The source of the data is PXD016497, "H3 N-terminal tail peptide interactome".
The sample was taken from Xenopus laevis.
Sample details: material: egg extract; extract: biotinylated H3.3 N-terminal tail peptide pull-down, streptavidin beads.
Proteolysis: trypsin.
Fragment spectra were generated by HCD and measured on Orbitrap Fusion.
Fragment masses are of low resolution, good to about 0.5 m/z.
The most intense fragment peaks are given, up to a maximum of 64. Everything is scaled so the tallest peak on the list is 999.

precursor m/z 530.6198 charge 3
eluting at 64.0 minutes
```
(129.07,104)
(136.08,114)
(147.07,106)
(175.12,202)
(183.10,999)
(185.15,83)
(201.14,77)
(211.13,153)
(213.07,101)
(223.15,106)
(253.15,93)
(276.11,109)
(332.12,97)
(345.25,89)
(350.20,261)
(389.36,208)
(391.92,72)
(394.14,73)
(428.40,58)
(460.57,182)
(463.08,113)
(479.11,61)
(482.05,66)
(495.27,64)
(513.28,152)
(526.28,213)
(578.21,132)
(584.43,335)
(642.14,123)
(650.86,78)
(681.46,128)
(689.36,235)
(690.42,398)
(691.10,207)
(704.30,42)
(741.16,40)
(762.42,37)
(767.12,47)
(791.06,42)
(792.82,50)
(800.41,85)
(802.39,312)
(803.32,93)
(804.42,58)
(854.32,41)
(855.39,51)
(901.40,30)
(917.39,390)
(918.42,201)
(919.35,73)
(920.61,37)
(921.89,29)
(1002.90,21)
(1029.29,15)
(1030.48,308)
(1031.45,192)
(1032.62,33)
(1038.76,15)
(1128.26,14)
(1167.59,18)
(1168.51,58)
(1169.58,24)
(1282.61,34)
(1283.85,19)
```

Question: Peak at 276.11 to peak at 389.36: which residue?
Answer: They sit 113.25 apart, and that matches leucine or isoleucine (L/I) (residue mass 113.08).

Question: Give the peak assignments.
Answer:
mz,ion
175.12,y1+ +R
276.11,y2+ +T
389.36,y3+ +L
526.28,y4+ +H
689.36,y5+ +Y
345.25,y5++
802.39,y6+ +I
917.39,y7+ +D
1030.48,y8+ +I
1167.59,y9+ +H
584.43,y9++
1282.61,y10+ +D
642.14,y10++
690.42,y11++ +P
460.57,y11+++
211.13,b2+ +PI
901.40,b8+
681.46,y11-H2O++
183.10,a2+
136.08,imm Y
803.32,y6+ M+1
918.42,y7+ M+1
1031.45,y8+ M+1

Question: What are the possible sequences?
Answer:
1. PIPDHIDIYHLTR (confidence 0.99)

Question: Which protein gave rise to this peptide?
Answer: ATP-binding cassette sub-family F member 2 (abcf2.S, A0A8J0SYL0), residues 132 to 144 (other genes whose proteins hold it: 2).

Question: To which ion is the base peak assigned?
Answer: m/z 183.10 is identified as a2+, representing the first 2 residues (PI), charge 1+, minus CO.

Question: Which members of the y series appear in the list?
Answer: y1, y2, y3, y4, y5, y6, y7, y8, y9, y10 and y11.